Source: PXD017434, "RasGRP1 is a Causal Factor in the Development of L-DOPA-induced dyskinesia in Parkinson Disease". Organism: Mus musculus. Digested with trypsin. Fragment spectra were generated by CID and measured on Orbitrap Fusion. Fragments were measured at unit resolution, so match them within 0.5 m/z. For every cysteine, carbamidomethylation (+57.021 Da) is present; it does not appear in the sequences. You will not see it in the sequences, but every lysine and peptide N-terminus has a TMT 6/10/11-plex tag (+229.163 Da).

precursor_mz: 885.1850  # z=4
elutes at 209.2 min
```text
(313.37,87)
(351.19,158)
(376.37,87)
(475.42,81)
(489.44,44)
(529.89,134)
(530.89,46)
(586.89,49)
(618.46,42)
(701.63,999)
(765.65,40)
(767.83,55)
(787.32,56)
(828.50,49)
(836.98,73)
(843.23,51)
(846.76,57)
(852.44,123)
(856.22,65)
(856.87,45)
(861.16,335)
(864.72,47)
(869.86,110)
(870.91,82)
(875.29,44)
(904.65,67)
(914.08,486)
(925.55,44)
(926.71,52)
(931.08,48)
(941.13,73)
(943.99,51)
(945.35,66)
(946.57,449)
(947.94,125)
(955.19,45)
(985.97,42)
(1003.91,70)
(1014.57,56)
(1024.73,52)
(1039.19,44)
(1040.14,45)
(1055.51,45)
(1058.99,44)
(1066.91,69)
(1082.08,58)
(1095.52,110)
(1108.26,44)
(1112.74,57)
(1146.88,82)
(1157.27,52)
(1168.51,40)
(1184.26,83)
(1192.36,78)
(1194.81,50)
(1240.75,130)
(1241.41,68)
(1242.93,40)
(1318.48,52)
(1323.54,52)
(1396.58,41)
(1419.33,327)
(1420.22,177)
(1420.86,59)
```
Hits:
- NIDQS[+79.9663]EFEGFS[+79.9663]FVNSEFLKPEVK (60%)
- NIDQSEFEGFS[+79.9663]FVNS[+79.9663]EFLKPEVK (25%)
Source protein: Isoform Beta-II of Protein kinase C beta type (Prkcb, P68404-2) | Taxon: Mus musculus
Assignments (best match): 351.19 is y4^2+ or b4^2+, 376.37 is y1, 475.42 is y2, 529.89 is y5^2+, 701.63 is y4, 861.16 is parent-H3PO4^4+, 947.94 is y12^2+, 1184.26 is b17^2+, 1240.75 is b18^2+, 1419.33 is b19^2+